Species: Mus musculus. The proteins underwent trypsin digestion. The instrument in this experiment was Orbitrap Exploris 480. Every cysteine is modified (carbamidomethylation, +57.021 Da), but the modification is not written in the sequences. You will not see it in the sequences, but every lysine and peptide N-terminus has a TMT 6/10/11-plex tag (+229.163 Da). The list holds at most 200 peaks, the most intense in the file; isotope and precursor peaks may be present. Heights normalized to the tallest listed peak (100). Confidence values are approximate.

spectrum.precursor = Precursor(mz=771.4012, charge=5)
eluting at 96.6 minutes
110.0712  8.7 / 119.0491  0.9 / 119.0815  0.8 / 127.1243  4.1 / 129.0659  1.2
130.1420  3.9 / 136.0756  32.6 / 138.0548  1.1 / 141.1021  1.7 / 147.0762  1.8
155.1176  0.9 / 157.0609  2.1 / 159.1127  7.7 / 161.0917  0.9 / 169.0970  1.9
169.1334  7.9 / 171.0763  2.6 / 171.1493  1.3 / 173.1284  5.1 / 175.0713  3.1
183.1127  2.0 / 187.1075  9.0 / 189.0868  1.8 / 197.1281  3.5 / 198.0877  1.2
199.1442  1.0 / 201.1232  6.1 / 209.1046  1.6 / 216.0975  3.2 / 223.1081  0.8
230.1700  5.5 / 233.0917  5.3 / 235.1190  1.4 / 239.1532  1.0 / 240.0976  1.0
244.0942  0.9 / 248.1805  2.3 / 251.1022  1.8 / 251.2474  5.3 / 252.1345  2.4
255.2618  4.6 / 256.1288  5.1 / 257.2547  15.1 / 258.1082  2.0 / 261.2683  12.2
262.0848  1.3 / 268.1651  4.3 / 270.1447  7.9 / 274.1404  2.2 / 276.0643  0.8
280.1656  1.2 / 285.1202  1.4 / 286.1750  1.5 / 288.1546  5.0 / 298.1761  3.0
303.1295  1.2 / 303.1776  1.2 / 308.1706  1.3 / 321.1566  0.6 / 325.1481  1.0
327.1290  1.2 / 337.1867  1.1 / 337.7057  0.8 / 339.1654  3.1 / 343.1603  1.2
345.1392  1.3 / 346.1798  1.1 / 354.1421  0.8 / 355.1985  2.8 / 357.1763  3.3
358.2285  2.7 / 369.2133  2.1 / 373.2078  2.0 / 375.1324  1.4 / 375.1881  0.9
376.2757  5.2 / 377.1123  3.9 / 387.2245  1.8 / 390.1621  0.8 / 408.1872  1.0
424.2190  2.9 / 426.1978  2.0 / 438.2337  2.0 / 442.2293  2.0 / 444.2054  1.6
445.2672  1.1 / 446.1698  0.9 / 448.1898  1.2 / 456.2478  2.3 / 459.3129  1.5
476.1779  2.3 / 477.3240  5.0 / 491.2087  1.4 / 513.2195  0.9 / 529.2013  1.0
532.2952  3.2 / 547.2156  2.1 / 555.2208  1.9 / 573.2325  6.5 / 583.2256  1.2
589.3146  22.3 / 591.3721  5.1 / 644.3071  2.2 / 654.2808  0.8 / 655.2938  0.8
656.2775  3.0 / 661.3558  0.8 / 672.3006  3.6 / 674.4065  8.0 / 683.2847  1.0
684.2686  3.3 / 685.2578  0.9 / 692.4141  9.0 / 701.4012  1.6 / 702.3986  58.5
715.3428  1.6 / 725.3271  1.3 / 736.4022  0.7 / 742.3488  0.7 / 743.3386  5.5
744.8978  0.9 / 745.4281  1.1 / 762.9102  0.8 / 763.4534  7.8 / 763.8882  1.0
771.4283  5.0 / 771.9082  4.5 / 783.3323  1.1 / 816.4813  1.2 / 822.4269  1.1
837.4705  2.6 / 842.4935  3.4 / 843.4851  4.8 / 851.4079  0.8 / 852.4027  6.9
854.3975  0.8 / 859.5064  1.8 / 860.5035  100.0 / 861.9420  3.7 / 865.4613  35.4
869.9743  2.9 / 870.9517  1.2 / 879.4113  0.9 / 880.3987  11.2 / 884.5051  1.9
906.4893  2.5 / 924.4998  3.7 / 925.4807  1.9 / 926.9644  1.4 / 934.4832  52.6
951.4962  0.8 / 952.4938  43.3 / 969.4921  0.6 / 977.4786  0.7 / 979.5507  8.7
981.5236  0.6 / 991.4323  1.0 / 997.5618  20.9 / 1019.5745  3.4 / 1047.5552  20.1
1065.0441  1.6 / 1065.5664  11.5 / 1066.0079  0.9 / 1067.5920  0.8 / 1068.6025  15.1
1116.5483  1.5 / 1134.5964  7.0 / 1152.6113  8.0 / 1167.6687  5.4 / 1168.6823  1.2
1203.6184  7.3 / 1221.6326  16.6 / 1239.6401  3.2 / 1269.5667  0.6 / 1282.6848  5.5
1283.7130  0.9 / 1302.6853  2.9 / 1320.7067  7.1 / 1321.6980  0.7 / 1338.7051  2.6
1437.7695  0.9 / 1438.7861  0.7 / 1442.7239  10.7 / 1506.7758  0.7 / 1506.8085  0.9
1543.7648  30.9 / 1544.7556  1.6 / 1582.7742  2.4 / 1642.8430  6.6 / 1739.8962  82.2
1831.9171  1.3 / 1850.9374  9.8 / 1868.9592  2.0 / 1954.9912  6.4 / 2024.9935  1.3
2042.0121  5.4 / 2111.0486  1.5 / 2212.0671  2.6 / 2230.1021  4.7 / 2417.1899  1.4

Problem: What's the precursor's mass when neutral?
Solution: The neutral mass is 3851.970 Da, from (m/z − 1.00728) × 5.

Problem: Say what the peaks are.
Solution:
mz,ion
376.2757,y1
477.3240,y2
591.3721,y3
692.4141,y4
763.4534,y5
860.5035,y6
997.5618,y7
1068.6025,y8
1167.6687,y9
1282.6848,y10
1442.7239,y11
1543.7648,y12
1642.8430,y13
1739.8962,y14
934.4832,y15++
1954.9912,y16
2042.0121,y17
2230.1021,y19
358.2285,b1
532.2952,b3
589.3146,b4
702.3986,b5
865.4613,b6
952.4938,b7
1152.6113,b9
1239.6401,b10
1338.7051,b11
1437.7695,b12
459.3129,y2-H2O
674.4065,y4-H2O
337.7057,y4-H2O++
842.4935,y6-H2O
843.4851,y6-NH3
979.5507,y7-H2O
861.9420,y14-NH3++
1850.9374,y15-NH3
925.4807,y15-H2O++
969.4921,y16-NH3++
2024.9935,y17-NH3
2111.0486,y18-H2O
2212.0671,y19-H2O
1134.5964,b9-H2O
1221.6326,b10-H2O
1320.7067,b11-H2O
1506.8085,b13-H2O
837.4705,a6
924.4998,a7
141.1021,internal-PA-CO
147.0762,internal-SS-CO
157.0609,internal-SS-H2O
159.1127,internal-SV-CO
161.0917,internal-TS-CO
169.0970,internal-PA
169.1334,internal-PV-CO
171.0763,internal-TS-H2O
171.1493,internal-VV-CO
173.1284,internal-SL-CO
175.0713,internal-SS
183.1127,internal-SL-H2O
187.1075,internal-SV
189.0868,internal-TS
197.1281,internal-PV
198.0877,internal-SQ-H2O
199.1442,internal-VV
201.1232,internal-SL
209.1046,internal-AH
216.0975,internal-SQ
223.1081,internal-YS-CO
233.0917,internal-YS-H2O
235.1190,internal-HP
251.1022,internal-YS
252.1345,internal-PAT-H2O
256.1288,internal-SSV-H2O
262.0848,internal-TC
268.1651,internal-SVV-H2O
270.1447,internal-PAT
274.1404,internal-SSV
276.0643,internal-CN[Deamidated]
280.1656,internal-PVT-H2O
285.1202,internal-SSQ-H2O
286.1750,internal-SVV
288.1546,internal-SLS
298.1761,internal-PVT
303.1295,internal-SSQ
308.1706,internal-VAH
373.2078,internal-SSVV
375.1324,internal-CN[Deamidated]V
375.1881,internal-SLSS
377.1123,internal-TCN[Deamidated]
387.2245,internal-LSSV
390.1621,internal-SSSQ
446.1698,internal-CN[Deamidated]VA
476.1779,internal-VTCN[Deamidated]
573.2325,internal-PVTCN[Deamidated]
672.3006,internal-PVTCN[Deamidated]V
110.0712,immonium H
136.0756,immonium Y
230.1700,whole tag
127.1243,tag reporter
130.1420,tag reporter
1168.6823,y9 isotope
1544.7556,y12 isotope

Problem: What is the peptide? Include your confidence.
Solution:
  QSSGLYSLSSVVSVTSSSQPVTCN[Deamidated]VAHPATNTK: near certain

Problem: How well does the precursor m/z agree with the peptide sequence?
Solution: Theoretical m/z = 771.3996, thus error = +2.1 ppm.

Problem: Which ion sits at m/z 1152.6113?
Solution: m/z 1152.6113 represents b9, namely the first 9 residues (QSSGLYSLS), charge 1+.

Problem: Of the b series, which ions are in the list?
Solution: b1, b3, b4, b5, b6, b7, b9, b10, b11 and b12.